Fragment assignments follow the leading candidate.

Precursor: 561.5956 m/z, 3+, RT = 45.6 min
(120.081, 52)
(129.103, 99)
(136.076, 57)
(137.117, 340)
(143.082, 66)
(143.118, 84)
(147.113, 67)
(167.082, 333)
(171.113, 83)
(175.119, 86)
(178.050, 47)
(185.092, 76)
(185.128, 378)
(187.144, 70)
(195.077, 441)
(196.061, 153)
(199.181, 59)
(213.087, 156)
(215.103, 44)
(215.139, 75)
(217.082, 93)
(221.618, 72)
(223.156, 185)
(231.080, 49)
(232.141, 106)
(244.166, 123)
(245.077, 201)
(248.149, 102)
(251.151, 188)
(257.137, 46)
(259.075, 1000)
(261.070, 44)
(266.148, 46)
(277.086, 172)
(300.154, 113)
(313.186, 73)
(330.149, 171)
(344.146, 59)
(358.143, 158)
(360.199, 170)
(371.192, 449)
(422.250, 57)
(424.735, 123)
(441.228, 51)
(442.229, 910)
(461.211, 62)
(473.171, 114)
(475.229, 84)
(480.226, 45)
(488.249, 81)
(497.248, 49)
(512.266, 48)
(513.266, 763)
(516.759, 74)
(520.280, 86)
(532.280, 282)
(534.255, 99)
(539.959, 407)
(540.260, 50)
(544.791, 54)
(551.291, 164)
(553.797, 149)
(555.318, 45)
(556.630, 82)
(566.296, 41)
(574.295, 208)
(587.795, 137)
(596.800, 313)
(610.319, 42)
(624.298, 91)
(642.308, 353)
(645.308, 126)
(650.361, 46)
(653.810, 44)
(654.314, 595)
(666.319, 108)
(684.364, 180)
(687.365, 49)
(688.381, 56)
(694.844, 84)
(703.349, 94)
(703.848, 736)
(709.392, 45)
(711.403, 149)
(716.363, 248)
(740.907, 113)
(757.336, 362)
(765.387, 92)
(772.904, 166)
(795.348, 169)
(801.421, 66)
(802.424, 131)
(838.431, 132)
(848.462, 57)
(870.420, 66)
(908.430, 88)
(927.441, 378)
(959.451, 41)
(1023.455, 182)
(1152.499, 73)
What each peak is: {"b2-H2O": 259.075, "y4": 442.229, "y5": 513.266, "y13(2+)": 703.848, "y12(2+)": 654.314, "y3": 371.192, "y1": 185.128, "y9": 927.441, "y7": 757.336, "y6": 642.308, "y11(2+)": 596.800, "y10(2+)": 532.280, "int(DE)": 245.077, "b9-H2O": 1023.455, "b2": 277.086, "b7-H2O": 795.348, "b3-H2O": 358.143, "b2-CH4SO": 213.087, "y11-H2O(2+)": 587.795, "y12-H2O(2+)": 645.308, "b4-H2O": 473.171, "y2": 300.154, "int(DE-CO)": 217.082, "y6-H2O": 624.298, "b8-H2O": 908.430, "int(GL-CO)": 143.118, "y13-H2O(2+)": 694.844, "int(GL)": 171.113, "b10-H2O": 1152.499, "y4(2+)": 221.618, "int(AA)": 143.082, "y8": 870.420, "int(VDE)": 344.146, "int(K(+8.01)GLD)": 422.250, "precursor-CH4SO(3+)": 540.260, "y5(2+)": 257.137, "int(VD)": 215.103}
Peptide matches: {"EM(+15.99)VDEK(+8.01)GLDEAAADR(+10.01)": "99%"}
Modifications: oxidation on M2, a heavy SILAC label on K6 and a heavy SILAC label on R15; Explained intensity: 56%; From protein: histidine--tRNA ligase (HisRS, Q8IQX8); Measured neutral mass: 1681.765 Da; Residues the ladder does not order: E1-M2

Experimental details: Sample origin: Drosophila melanogaster. Cleaved with trypsin. These are HCD spectra acquired on Q Exactive Plus.